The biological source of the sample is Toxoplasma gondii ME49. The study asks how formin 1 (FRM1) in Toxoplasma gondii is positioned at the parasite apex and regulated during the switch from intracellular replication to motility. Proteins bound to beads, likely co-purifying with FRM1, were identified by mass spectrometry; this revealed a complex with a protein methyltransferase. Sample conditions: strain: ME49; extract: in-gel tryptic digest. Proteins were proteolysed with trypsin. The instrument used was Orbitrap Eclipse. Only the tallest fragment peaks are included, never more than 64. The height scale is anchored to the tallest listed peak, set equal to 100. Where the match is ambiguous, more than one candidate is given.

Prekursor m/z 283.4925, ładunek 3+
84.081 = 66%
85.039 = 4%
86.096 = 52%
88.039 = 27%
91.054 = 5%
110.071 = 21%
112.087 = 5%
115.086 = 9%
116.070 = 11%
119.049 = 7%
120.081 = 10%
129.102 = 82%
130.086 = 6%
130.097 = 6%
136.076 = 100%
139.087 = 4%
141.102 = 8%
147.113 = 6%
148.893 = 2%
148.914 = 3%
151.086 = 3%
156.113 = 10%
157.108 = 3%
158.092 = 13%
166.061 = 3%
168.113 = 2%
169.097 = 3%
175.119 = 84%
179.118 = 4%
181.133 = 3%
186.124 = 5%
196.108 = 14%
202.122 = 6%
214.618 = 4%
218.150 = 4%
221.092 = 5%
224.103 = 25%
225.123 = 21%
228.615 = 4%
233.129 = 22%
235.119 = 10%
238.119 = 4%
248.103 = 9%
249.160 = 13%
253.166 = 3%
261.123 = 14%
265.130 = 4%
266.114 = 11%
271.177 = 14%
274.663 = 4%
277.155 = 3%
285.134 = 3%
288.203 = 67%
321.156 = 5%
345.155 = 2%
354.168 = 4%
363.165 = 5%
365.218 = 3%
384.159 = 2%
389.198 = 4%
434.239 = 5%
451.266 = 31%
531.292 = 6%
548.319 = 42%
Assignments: 175.119 y1 +R | 288.203 y2 +I | 451.266 y3 +Y | 548.319 y4 +P | 274.663 y4²⁺ | 157.108 y1-H2O | 158.092 y1-NH3 | 271.177 y2-NH3 | 434.239 y3-NH3 | 531.292 y4-NH3 | 88.039 a1 | 186.124 int. GK | 233.129 int. PY-CO | 249.160 int. YI-CO | 261.123 int. PY | 277.155 int. YI | 84.081 K-NH3 immonium | 86.096 L/I immonium | 112.087 R-NH3 immonium | 136.076 Y immonium
Candidates: {"DGKPYIR": "80%", "KGDYLPR": "15%"}
Precursor neutral mass: 847.456 Da